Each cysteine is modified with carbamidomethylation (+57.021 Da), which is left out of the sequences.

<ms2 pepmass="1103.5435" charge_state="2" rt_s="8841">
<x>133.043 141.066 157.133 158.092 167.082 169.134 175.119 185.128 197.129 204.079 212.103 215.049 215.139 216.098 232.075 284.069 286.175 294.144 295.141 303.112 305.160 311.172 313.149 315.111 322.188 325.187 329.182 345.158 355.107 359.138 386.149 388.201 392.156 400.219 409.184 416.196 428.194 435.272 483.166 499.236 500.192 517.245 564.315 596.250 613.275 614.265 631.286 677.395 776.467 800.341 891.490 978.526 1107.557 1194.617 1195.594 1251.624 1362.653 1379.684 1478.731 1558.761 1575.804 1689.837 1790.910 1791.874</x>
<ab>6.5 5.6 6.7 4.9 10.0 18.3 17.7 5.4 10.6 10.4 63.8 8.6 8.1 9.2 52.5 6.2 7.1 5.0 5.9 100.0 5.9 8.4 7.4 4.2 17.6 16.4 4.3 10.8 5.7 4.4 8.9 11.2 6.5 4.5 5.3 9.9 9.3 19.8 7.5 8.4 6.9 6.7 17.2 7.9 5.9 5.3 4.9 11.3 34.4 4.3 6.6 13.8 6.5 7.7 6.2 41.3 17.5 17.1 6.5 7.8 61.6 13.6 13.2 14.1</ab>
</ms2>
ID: ACAITNPVQGSESDVIEIFR [0.99]
PTMs: only the fixed ones | Chemical formula: C94H152N26O33S | Calculated mass: 2205.0736 Da | Bonds covered: 15 of 19 | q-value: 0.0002 | Species: Proteus mirabilis | Precursor neutral mass: 2205.072 Da
Peak identities:
- 133.043: imm(C(cam))
- 157.133: int. AI-CO
- 158.092: y1-NH3+
- 169.134: int. PV-CO
- 175.119: y1+
- 185.128: int. AI
- 197.129: int. PV
- 204.079: a2+
- 212.103: int. NP
- 215.139: int. IT
- 216.098: int. TN
- 232.075: b2+
- 286.175: int. AIT
- 295.141: int. TNP-H2O
- 303.112: b3+
- 305.160: y2-NH3+
- 311.172: int. NPV
- 313.149: int. TNP
- 322.188: y2+
- 325.187: int. PVQ
- 329.182: int. ITN
- 345.158: int. CAI
- 388.201: a4+
- 400.219: int. AITN
- 416.196: b4+
- 435.272: y3+
- 499.236: b5-H2O+
- 517.245: b5+
- 564.315: y4+
- 613.275: b6-H2O+
- 614.265: b6-NH3+
- 631.286: b6+
- 677.395: y5+
- 776.467: y6+
- 891.490: y7+
- 978.526: y8+
- 1251.624: y11+
- 1362.653: y12-NH3+
- 1379.684: y12+
- 1575.804: y14+
- 1689.837: y15+

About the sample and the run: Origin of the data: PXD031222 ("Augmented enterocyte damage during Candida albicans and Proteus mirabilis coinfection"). Organisms in this study: Candida albicans and Proteus mirabilis HI4320. Conditions of this sample: strain: HI4320; medium: KBM cell culture medium; treatment: none (unconditioned medium); time: 5 h. Protease: trypsin. The spectra were recorded on Q Exactive HF.